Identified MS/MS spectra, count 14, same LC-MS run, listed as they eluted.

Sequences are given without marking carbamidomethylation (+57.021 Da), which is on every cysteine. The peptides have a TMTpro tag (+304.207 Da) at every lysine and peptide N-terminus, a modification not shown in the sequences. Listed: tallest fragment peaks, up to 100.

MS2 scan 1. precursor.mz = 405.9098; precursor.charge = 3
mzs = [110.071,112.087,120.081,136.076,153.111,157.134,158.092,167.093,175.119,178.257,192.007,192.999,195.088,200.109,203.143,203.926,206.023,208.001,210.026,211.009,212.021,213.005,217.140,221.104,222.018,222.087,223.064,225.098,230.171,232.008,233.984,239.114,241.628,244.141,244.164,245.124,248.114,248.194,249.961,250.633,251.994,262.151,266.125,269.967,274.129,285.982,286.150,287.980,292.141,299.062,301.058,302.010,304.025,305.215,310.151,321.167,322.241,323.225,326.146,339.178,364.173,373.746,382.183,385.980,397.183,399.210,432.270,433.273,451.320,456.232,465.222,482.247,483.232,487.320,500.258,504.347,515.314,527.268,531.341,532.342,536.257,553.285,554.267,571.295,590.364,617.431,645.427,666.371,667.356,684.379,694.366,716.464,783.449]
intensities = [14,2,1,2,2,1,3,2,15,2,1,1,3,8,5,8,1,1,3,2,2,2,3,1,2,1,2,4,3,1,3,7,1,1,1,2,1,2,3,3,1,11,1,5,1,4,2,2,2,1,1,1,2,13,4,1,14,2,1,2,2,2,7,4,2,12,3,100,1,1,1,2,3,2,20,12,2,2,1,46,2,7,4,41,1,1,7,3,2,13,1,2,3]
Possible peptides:
#1 QVLATHSR, probability 0.99
Chemical formula: C46[13C]7H91N15[15N]2O15
Matched intensity: 76%
Bonds covered: 7 of 7
Neutral mass: 1214.708 Da
Annotated peaks: 175.119 [y1 +R], 262.151 [y2 +S], 399.210 [y3 +H], 200.109 [y3(2+)], 500.258 [y4 +T], 250.633 [y4(2+)], 571.295 [y5 +A], 286.150 [y5(2+)], 684.379 [y6 +L], 783.449 [y7 +V], 433.273 [b1 +Q], 532.342 [b2 +V], 645.427 [b3 +L], 716.464 [b4 +A], 158.092 [y1-NH3], 244.141 [y2-H2O], 245.124 [y2-NH3], 382.183 [y3-NH3], 482.247 [y4-H2O], 483.232 [y4-NH3], 241.628 [y4-H2O(2+)], 553.285 [y5-H2O], 554.267 [y5-NH3], 666.371 [y6-H2O], 667.356 [y6-NH3], 515.314 [b2-NH3], 504.347 [a2], 617.431 [a3], 221.104 [internal-TH-H2O], 225.098 [internal-HS], 239.114 [internal-TH], 292.141 [internal-ATH-H2O], 310.151 [internal-ATH], 326.146 [internal-THS], 397.183 [internal-ATHS], 110.071 [immonium H], 112.087 [immonium R-NH3], 305.215 [cleaved tag]

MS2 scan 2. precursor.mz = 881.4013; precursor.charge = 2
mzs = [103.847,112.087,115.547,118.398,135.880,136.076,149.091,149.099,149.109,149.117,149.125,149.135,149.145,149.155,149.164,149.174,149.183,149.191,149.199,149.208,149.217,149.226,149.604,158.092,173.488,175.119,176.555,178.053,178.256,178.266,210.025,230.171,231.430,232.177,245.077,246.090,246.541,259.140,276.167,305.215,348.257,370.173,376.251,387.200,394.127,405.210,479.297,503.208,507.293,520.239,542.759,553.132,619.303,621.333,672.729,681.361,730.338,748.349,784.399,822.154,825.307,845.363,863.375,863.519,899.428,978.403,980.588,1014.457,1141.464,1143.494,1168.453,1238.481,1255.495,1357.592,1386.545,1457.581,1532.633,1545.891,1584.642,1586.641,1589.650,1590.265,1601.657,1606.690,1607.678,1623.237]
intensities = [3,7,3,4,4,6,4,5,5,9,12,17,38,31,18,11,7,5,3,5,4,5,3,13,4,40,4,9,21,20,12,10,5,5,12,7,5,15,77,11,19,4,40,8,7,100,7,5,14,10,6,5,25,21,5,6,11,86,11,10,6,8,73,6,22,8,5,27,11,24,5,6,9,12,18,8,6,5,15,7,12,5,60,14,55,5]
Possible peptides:
#1 AMNYDDEVDETR, probability 0.99
Chemical formula: C66[13C]7H113N17[15N]2O29S
Matched intensity: 58%
Bonds covered: 11 of 11
Neutral mass: 1760.788 Da
Annotated peaks: 175.119 [y1 +R], 276.167 [y2 +T], 405.210 [y3 +E], 520.239 [y4 +D], 619.303 [y5 +V], 748.349 [y6 +E], 863.375 [y7 +D], 978.403 [y8 +D], 1141.464 [y9 +Y], 1386.545 [y11 +MN], 376.251 [b1 +A], 507.293 [b2 +M], 621.333 [b3 +N], 784.399 [b4 +Y], 899.428 [b5 +D], 1014.457 [b6 +D], 1143.494 [b7 +E], 1357.592 [b9 +VD], 158.092 [y1-NH3], 259.140 [y2-NH3], 387.200 [y3-H2O], 503.208 [y4-NH3], 730.338 [y6-H2O], 845.363 [y7-H2O], 1238.481 [y10-NH3], 348.257 [a1], 479.297 [a2], 245.077 [internal-DE], 246.090 [internal-MN], 394.127 [internal-YDD], 112.087 [immonium R-NH3], 136.076 [immonium Y], 305.215 [cleaved tag]

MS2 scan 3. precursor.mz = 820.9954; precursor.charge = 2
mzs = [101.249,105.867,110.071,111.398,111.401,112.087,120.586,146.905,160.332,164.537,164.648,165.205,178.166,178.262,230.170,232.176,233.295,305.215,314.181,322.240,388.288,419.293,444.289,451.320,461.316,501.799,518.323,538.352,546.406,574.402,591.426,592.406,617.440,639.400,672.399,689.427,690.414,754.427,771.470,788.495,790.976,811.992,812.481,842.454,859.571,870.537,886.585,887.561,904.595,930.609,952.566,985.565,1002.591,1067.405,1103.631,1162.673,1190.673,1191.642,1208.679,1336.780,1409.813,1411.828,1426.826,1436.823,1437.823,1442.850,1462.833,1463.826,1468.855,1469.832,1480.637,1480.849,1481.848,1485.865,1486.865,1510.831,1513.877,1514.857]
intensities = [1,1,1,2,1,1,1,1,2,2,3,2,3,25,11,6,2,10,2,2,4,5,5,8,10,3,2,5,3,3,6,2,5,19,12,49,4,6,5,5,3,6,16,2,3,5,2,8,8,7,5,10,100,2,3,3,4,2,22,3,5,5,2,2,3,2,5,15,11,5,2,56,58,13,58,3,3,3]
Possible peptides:
#1 RLDVVDTSK, probability 0.99
Chemical formula: C59[13C]14H127N15[15N]4O22
Matched intensity: 43%
Bonds covered: 8 of 8
Neutral mass: 1639.976 Da
Annotated peaks: 451.320 [y1 +K], 538.352 [y2 +S], 639.400 [y3 +T], 754.427 [y4 +D], 952.566 [y6 +VV], 461.316 [b1 +R], 574.402 [b2 +L], 689.427 [b3 +D], 788.495 [b4 +V], 887.561 [b5 +V], 444.289 [b5(2+)], 1002.591 [b6 +D], 501.799 [b6(2+)], 1103.631 [b7 +T], 1190.673 [b8 +S], 1162.673 [y8-H2O], 672.399 [b3-NH3], 771.470 [b4-NH3], 870.537 [b5-NH3], 985.565 [b6-NH3], 546.406 [a2], 859.571 [a5], 811.992 [prec-H2O(2+)], 812.481 [prec-NH3(2+)], 112.087 [immonium R-NH3], 305.215 [cleaved tag]

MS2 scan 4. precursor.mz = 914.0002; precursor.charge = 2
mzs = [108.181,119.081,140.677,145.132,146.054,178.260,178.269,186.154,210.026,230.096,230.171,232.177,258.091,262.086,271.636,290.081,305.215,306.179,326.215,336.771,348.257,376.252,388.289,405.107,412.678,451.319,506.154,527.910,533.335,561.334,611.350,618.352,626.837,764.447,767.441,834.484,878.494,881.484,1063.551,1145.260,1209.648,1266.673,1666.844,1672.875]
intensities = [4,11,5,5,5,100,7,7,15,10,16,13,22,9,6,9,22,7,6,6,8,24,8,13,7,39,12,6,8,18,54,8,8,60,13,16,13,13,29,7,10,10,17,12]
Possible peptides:
#1 AGQGPFSNPSEK, probability 0.99
Chemical formula: C68[13C]14H129N17[15N]4O25
Matched intensity: 36%
Bonds covered: 6 of 11
Neutral mass: 1825.986 Da
Annotated peaks: 451.319 [y1 +K], 764.447 [y4 +PSE], 878.494 [y5 +N], 1209.648 [y8 +PFS], 1266.673 [y9 +G], 376.252 [b1 +A], 561.334 [b3 +GQ], 618.352 [b4 +G], 1063.551 [b8], 348.257 [a1], 533.335 [a3], 305.215 [cleaved tag]

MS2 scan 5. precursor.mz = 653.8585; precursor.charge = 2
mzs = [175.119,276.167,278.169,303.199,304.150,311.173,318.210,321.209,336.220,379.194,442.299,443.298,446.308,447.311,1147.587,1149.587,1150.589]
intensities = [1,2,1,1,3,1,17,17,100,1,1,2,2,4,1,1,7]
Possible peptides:
#1 LGCPLGETR, probability 0.90
Chemical formula: C49[13C]7H96N14[15N]2O17S
Matched intensity: 2%
Bonds covered: 2 of 8
Neutral mass: 1305.702 Da
Annotated peaks: 175.119 [y1 +R], 276.167 [y2 +T]

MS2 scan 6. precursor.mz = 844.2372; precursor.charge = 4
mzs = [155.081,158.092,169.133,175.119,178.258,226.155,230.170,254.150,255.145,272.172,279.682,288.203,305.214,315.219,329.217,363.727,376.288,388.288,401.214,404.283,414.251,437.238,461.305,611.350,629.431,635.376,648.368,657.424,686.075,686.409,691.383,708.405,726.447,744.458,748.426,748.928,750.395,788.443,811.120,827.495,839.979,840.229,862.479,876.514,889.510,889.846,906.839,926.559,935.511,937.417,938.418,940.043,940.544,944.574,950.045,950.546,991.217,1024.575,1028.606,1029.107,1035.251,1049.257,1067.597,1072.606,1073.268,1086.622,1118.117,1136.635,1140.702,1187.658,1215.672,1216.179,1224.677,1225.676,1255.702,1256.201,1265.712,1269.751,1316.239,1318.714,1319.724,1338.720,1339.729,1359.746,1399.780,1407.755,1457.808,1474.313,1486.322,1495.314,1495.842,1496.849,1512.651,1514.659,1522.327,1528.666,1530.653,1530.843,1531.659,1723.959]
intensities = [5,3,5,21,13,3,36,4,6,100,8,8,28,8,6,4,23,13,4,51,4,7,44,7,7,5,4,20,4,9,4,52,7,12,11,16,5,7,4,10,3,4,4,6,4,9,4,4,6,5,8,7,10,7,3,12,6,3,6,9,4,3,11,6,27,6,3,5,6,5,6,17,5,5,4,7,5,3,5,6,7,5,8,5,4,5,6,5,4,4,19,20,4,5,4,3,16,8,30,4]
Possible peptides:
#1 VGPVSTVGTTDKQPEEKPPLEPR, probability 0.99
Chemical formula: C131[13C]21H252N32[15N]6O46
Matched intensity: 59%
Bonds covered: 15 of 22
Neutral mass: 3372.920 Da
Annotated peaks: 175.119 [y1 +R], 272.172 [y2 +P], 401.214 [y3 +E], 611.350 [y5 +PL], 708.405 [y6 +P], 1140.702 [y7 +K], 1269.751 [y8 +E], 635.376 [y8(2+)], 1495.842 [y10 +PE], 748.426 [y10(2+)], 1028.606 [y12(2+) +KQ], 686.075 [y12(3+)], 1136.635 [y14(2+) +TD], 1215.672 [y16(2+) +GT], 404.283 [b1 +V], 461.305 [b2 +G], 657.424 [b4 +PV], 744.458 [b5 +S], 944.574 [b7 +TV], 1318.714 [b11], 940.043 [b13(2+) +KQ], 889.510 [b17(3+)], 158.092 [y1-NH3], 255.145 [y2-NH3], 691.383 [y6-NH3], 1256.201 [y17-H2O(2+)], 1399.780 [y20-H2O(2+)], 726.447 [b5-H2O], 827.495 [b6-H2O], 926.559 [b7-H2O], 376.288 [a1], 629.431 [a4], 839.979 [prec-NH3(4+)], 155.081 [internal-GP], 254.150 [internal-GPV], 437.238 [internal-PPLE], 788.443 [internal-PEEK], 305.214 [cleaved tag], 748.928 [y10(2+) iso1], 840.229 [prec-NH3(4+) iso1], 889.846 [b17(3+) iso1], 940.544 [b13(2+) iso1], 1029.107 [y12(2+) iso1], 1319.724 [b11 iso1], 1496.849 [y10 iso1]

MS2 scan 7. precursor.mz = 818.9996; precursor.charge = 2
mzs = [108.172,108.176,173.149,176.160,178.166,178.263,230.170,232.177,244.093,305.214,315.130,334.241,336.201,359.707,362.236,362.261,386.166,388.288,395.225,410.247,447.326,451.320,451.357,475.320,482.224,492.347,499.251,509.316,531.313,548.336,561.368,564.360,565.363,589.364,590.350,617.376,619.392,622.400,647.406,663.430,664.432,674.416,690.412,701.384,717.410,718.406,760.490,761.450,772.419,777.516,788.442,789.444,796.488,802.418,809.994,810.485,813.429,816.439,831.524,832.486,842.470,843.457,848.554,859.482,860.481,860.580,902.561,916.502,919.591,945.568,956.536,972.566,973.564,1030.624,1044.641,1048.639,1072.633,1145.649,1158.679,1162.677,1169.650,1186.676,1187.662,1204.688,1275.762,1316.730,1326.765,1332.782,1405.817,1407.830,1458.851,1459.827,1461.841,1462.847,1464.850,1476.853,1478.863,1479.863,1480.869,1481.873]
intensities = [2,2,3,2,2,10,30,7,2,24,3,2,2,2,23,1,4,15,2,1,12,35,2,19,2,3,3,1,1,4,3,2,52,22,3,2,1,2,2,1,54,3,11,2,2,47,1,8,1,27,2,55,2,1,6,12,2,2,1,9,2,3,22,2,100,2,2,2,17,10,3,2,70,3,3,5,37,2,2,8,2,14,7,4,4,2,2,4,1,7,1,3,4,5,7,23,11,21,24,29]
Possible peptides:
#1 GLNEAAIVNK, probability 0.99
Chemical formula: C60[13C]14H127N15[15N]4O21
Matched intensity: 73%
Bonds covered: 9 of 9
Neutral mass: 1635.985 Da
Annotated peaks: 451.320 [y1 +K], 565.363 [y2 +N], 664.432 [y3 +V], 777.516 [y4 +I], 848.554 [y5 +A], 919.591 [y6 +A], 1048.639 [y7 +E], 1162.677 [y8 +N], 1275.762 [y9 +L], 362.236 [b1 +G], 475.320 [b2 +L], 589.364 [b3 +N], 718.406 [b4 +E], 789.444 [b5 +A], 860.481 [b6 +A], 973.564 [b7 +I], 1072.633 [b8 +V], 1186.676 [b9 +N], 548.336 [y2-NH3], 647.406 [y3-NH3], 760.490 [y4-NH3], 831.524 [y5-NH3], 902.561 [y6-NH3], 1030.624 [y7-H2O], 1145.649 [y8-NH3], 701.384 [b4-NH3], 772.419 [b5-NH3], 842.470 [b6-H2O], 843.457 [b6-NH3], 956.536 [b7-NH3], 1169.650 [b9-NH3], 334.241 [a1], 447.326 [a2], 561.368 [a3], 690.412 [a4], 761.450 [a5], 832.486 [a6], 945.568 [a7], 1044.641 [a8], 1158.679 [a9], 809.994 [prec-H2O(2+)], 810.485 [prec-NH3(2+)], 244.093 [internal-NE], 315.130 [internal-NEA], 386.166 [internal-NEAA], 305.214 [cleaved tag]

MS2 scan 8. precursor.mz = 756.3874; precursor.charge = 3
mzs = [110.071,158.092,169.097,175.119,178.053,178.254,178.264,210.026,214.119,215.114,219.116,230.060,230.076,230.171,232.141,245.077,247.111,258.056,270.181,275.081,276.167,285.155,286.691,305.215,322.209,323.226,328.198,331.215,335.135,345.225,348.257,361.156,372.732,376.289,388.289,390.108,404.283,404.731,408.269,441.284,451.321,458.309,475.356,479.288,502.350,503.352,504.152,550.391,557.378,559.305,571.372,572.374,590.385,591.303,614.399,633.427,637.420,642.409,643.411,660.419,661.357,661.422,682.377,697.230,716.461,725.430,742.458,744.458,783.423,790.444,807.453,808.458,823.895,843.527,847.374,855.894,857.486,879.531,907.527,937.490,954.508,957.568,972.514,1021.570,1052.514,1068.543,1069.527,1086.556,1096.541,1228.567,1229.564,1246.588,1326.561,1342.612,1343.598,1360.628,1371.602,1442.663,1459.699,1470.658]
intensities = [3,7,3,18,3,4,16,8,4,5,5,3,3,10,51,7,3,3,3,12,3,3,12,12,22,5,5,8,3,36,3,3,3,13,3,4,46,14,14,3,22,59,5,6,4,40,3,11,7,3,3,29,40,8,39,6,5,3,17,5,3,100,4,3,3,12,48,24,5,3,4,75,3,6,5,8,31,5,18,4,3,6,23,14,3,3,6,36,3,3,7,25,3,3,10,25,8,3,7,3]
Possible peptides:
#1 VVSAM[Oxidation]VNCNDDQGVLLGR, probability 0.99
Chemical formula: C87[13C]7H160N26[15N]2O32S2
Matched intensity: 77%
Bonds covered: 17 of 17
Neutral mass: 2266.140 Da
Annotated peaks: 175.119 [y1 +R], 232.141 [y2 +G], 345.225 [y3 +L], 458.309 [y4 +L], 557.378 [y5 +V], 614.399 [y6 +G], 742.458 [y7 +Q], 857.486 [y8 +D], 972.514 [y9 +D], 1086.556 [y10 +N], 1246.588 [y11 +C], 1360.628 [y12 +N], 1459.699 [y13 +V], 404.283 [b1 +V], 503.352 [b2 +V], 590.385 [b3 +S], 661.422 [b4 +A], 808.458 [b5 +M[Oxidation]], 907.527 [b6 +V], 1021.570 [b7 +N], 158.092 [y1-NH3], 215.114 [y2-NH3], 328.198 [y3-NH3], 441.284 [y4-NH3], 725.430 [y7-NH3], 954.508 [y9-H2O], 1068.543 [y10-H2O], 1069.527 [y10-NH3], 1228.567 [y11-H2O], 1229.564 [y11-NH3], 1342.612 [y12-H2O], 1343.598 [y12-NH3], 1442.663 [y13-NH3], 572.374 [b3-H2O], 643.411 [b4-H2O], 744.458 [b5-CH4SO], 790.444 [b5-H2O], 843.527 [b6-CH4SO], 957.568 [b7-CH4SO], 376.289 [a1], 475.356 [a2], 633.427 [a4], 879.531 [a6], 214.119 [internal-VN], 219.116 [internal-M[Oxidation]V-CO], 230.076 [internal-ND], 247.111 [internal-M[Oxidation]V], 270.181 [internal-GVL], 275.081 [internal-NC], 285.155 [internal-QGV], 361.156 [internal-M[Oxidation]VN], 390.108 [internal-CND], 504.152 [internal-NCND], 305.215 [cleaved tag]

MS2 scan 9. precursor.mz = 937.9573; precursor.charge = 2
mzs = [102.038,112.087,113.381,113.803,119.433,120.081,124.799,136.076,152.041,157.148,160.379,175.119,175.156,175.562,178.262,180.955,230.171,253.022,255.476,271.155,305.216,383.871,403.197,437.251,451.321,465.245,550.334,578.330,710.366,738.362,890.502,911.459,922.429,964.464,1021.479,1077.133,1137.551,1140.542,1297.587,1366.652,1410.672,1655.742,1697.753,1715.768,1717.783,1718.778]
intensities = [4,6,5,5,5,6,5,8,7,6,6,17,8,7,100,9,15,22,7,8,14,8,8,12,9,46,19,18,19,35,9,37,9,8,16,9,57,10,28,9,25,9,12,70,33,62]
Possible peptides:
#1 CLCPEGFSLSSTGR, probability 0.90
Chemical formula: C72[13C]7H128N20[15N]2O26S2
Matched intensity: 44%
Bonds covered: 6 of 13
Neutral mass: 1873.900 Da
Annotated peaks: 175.119 [y1 +R], 911.459 [y9], 1137.551 [y11 +PE], 1297.587 [y12 +C], 1410.672 [y13 +L], 465.245 [b1 +C], 578.330 [b2 +L], 738.362 [b3 +C], 964.464 [b5 +PE], 1021.479 [b6 +G], 403.197 [y4-NH3], 437.251 [a1], 550.334 [a2], 710.366 [a3], 112.087 [immonium R-NH3], 120.081 [immonium F], 305.216 [cleaved tag]

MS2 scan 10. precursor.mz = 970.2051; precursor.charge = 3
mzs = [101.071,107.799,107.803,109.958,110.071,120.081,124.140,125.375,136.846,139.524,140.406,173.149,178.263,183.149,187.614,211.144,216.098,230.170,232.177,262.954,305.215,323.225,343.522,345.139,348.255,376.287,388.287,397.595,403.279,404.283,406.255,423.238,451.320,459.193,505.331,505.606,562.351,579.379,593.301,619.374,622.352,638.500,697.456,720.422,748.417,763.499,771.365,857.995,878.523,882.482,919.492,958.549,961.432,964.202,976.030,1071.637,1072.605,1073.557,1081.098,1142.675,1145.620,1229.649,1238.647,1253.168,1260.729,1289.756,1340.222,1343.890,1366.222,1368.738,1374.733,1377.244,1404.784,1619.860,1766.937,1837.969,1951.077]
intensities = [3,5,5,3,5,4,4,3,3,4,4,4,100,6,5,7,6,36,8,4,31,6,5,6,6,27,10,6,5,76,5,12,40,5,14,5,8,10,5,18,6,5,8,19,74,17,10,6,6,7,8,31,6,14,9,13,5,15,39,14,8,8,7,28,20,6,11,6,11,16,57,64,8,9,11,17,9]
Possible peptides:
#1 VTNEPILAFSQGSPERDALQK, probability 0.99
Chemical formula: C116[13C]14H212N30[15N]4O40
Matched intensity: 57%
Bonds covered: 14 of 20
Neutral mass: 2907.593 Da
Annotated peaks: 451.320 [y1 +K], 579.379 [y2 +Q], 763.499 [y4 +AL], 878.523 [y5 +D], 1260.729 [y8 +PER], 1404.784 [y10 +GS], 1619.860 [y12 +SQ], 1766.937 [y13 +F], 1837.969 [y14 +A], 919.492 [y14(2+)], 976.030 [y15(2+) +L], 1081.098 [y17(2+) +PI], 1145.620 [y18(2+) +E], 1253.168 [y20(2+) +TN], 404.283 [b1 +V], 505.331 [b2 +T], 619.374 [b3 +N], 748.417 [b4 +E], 958.549 [b6 +PI], 1071.637 [b7 +L], 1142.675 [b8 +A], 1289.756 [b9 +F], 1073.557 [b17(2+)], 1229.649 [b20(2+) +ALQ], 562.351 [y2-NH3], 622.352 [y8-NH3(2+)], 376.287 [a1], 720.422 [a4], 964.202 [prec-H2O(3+)], 183.149 [internal-PI-CO], 211.144 [internal-PI], 216.098 [internal-TN], 345.139 [internal-TNE], 101.071 [immonium Q], 120.081 [immonium F], 305.215 [cleaved tag]

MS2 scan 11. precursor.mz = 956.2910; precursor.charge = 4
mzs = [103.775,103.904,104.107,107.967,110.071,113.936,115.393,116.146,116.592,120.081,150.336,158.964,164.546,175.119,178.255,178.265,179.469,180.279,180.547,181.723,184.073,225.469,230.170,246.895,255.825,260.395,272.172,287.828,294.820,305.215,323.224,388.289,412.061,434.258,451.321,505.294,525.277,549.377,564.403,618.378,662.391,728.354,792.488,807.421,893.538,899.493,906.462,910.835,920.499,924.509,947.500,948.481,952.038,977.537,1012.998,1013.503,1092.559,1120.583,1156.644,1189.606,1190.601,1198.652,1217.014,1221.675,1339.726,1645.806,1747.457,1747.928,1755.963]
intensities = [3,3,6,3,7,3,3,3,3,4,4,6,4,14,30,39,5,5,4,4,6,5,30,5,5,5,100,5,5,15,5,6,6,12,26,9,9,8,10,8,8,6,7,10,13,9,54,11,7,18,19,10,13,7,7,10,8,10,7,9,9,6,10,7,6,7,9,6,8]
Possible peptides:
#1 AELSEGKCAELEEELKTVTNNLK, probability 0.90
Chemical formula: C141[13C]28H285N33[15N]8O54S
Matched intensity: 16%
Bonds covered: 8 of 22
Neutral mass: 3821.135 Da
Annotated peaks: 451.321 [y1 +K], 564.403 [y2 +L], 792.488 [y4 +NN], 893.538 [y5 +T], 505.294 [b2 +AE], 618.378 [b3 +L], 662.391 [b7(2+)], 1092.559 [b14(2+)], 952.038 [prec-NH3(4+)], 305.215 [cleaved tag]

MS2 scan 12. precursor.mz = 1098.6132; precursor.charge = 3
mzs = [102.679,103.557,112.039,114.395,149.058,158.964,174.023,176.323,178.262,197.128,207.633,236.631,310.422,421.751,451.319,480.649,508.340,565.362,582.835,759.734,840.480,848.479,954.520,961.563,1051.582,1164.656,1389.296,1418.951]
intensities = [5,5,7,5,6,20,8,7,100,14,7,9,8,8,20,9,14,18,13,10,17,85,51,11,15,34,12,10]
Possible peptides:
#1 SLYTANPLPVATTGVDLDVTLPGEGGK, probability 0.90
Chemical formula: C135[13C]14H243N31[15N]4O47
Matched intensity: 53%
Bonds covered: 9 of 26
Neutral mass: 3292.818 Da
Annotated peaks: 451.319 [y1 +K], 508.340 [y2 +G], 565.362 [y3 +G], 848.479 [y6 +PGE], 961.563 [y7 +L], 840.480 [b5], 954.520 [b6 +N], 1051.582 [b7 +P], 1164.656 [b8 +L], 197.128 [internal-PV]

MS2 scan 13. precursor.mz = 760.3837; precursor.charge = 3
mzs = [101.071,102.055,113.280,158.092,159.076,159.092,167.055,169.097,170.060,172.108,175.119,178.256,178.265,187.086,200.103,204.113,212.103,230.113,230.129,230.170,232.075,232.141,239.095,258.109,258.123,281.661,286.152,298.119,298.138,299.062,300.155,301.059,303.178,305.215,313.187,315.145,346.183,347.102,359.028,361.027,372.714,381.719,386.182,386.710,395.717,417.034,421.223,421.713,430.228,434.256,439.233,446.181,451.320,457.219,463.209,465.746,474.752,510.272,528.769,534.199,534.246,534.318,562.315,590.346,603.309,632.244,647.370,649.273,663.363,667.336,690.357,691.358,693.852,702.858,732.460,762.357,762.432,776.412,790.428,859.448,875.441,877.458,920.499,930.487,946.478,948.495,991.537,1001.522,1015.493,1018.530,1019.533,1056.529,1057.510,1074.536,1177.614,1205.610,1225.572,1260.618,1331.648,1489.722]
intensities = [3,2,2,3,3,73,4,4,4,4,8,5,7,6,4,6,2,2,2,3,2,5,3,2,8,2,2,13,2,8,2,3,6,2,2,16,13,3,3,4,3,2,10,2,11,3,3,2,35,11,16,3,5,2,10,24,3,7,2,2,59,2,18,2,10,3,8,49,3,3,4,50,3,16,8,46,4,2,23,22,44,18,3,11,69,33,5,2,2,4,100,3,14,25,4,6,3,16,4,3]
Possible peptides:
#1 EQEVSAAWQALLDACAGR, probability 0.99
Chemical formula: C91[13C]7H156N26[15N]2O32S
Matched intensity: 75%
Bonds covered: 17 of 17
Neutral mass: 2278.129 Da
Annotated peaks: 175.119 [y1 +R], 232.141 [y2 +G], 303.178 [y3 +A], 463.209 [y4 +C], 534.246 [y5 +A], 649.273 [y6 +D], 762.357 [y7 +L], 875.441 [y8 +L], 946.478 [y9 +A], 1074.536 [y10 +Q], 1260.618 [y11 +W], 1331.648 [y12 +A], 1489.722 [y14 +SA], 434.256 [b1 +E], 562.315 [b2 +Q], 691.358 [b3 +E], 790.428 [b4 +V], 877.458 [b5 +S], 948.495 [b6 +A], 1019.533 [b7 +A], 1205.610 [b8 +W], 158.092 [y1-NH3], 286.152 [y3-NH3], 446.181 [y4-NH3], 632.244 [y6-NH3], 1056.529 [y10-H2O], 1057.510 [y10-NH3], 528.769 [y10-H2O(2+)], 859.448 [b5-H2O], 930.487 [b6-H2O], 1001.522 [b7-H2O], 534.318 [a2], 663.363 [a3], 762.432 [a4], 920.499 [a6], 991.537 [a7], 1177.614 [a8], 159.076 [internal-SA], 172.108 [internal-QA-CO], 200.103 [internal-QA], 212.103 [internal-SAA-H2O], 230.113 [internal-SAA], 230.129 [internal-AW-CO], 232.075 [internal-AC], 258.109 [internal-QE], 258.123 [internal-AW], 300.155 [internal-LDA], 313.187 [internal-QAL], 315.145 [internal-WQ], 347.102 [internal-DAC], 386.182 [internal-AWQ], 457.219 [internal-AAWQ], 101.071 [immonium Q], 102.055 [immonium E], 159.092 [immonium W], 305.215 [cleaved tag]

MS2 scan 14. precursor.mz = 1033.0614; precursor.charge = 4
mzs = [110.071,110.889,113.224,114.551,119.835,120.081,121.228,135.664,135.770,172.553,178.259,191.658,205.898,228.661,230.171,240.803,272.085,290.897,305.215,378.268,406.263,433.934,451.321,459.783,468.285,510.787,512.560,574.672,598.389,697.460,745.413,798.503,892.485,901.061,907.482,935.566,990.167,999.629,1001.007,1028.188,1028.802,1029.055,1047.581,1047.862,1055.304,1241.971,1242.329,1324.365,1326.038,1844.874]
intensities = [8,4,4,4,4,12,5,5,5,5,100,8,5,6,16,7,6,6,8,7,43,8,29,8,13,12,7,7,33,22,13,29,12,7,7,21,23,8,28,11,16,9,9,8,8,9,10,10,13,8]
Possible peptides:
#1 TPAGNFVTLEEGKGDLEEYGHDLLHTVFK, probability 0.90
Chemical formula: C169[13C]21H293N39[15N]6O56
Matched intensity: 46%
Bonds covered: 10 of 28
Neutral mass: 4128.216 Da
Annotated peaks: 451.321 [y1 +K], 598.389 [y2 +F], 697.460 [y3 +V], 798.503 [y4 +T], 935.566 [y5 +H], 468.285 [y5(2+)], 907.482 [y27(4+)], 406.263 [b1 +T], 745.413 [b5], 892.485 [b6 +F], 990.167 [b22(3+)], 378.268 [a1], 1028.802 [prec-NH3(4+)], 110.071 [immonium H], 120.081 [immonium F], 305.215 [cleaved tag], 1029.055 [prec-NH3(4+) iso1]

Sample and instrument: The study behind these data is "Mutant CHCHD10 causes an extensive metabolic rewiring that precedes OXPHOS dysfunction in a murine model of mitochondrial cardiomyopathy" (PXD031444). Taxonomy: Mus musculus. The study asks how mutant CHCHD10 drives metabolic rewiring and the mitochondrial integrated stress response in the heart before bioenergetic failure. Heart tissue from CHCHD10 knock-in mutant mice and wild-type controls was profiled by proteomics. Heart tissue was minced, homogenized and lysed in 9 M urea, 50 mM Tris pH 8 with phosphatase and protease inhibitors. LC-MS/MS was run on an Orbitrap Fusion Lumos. Sample details: material: heart. The digesting enzyme was trypsin. Fragmentation by HCD; spectra measured on Orbitrap Fusion Lumos.